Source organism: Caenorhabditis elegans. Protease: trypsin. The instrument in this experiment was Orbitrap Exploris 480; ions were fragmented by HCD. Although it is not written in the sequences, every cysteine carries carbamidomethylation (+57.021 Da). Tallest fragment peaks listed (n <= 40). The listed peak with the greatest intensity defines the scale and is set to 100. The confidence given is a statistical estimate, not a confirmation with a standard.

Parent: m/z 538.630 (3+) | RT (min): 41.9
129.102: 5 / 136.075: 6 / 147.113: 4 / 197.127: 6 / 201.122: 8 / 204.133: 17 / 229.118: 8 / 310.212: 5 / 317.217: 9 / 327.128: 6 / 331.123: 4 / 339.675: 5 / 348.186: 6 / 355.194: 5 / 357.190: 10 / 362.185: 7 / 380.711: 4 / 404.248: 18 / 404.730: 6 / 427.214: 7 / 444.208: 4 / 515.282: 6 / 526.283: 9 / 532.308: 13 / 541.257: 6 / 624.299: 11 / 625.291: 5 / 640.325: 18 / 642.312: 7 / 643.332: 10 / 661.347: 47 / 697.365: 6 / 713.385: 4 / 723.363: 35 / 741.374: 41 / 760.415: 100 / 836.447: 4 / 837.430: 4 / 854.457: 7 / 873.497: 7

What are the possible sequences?
VPITDNTIVEQSLGK
Posterior probability: 98%
Alternatives: -

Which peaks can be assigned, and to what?
129.10 y1-H2O+ | 147.11 y1+ | 197.13 b2+ | 201.12 internal SL | 204.13 y2+ | 229.12 internal VE | 310.21 b3+ | 317.22 y3+ | 331.12 internal TDN | 380.71 y7++ | 404.25 y4+ | 427.21 internal PITD | 444.21 internal ITDN | 515.28 y5-NH3+ | 526.28 b5+ | 532.31 y5+ | 541.26 internal PITDN | 640.33 b6+ | 643.33 y6-H2O+ | 661.35 y6+ | 723.36 b7-H2O+ | 741.37 b7+ | 760.42 y7+ | 836.45 b8-H2O+ | 837.43 b8-NH3+ | 854.46 b8+ | 873.50 y8+

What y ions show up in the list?
y1, y2, y3, y4, y5, y6, y7 and y8.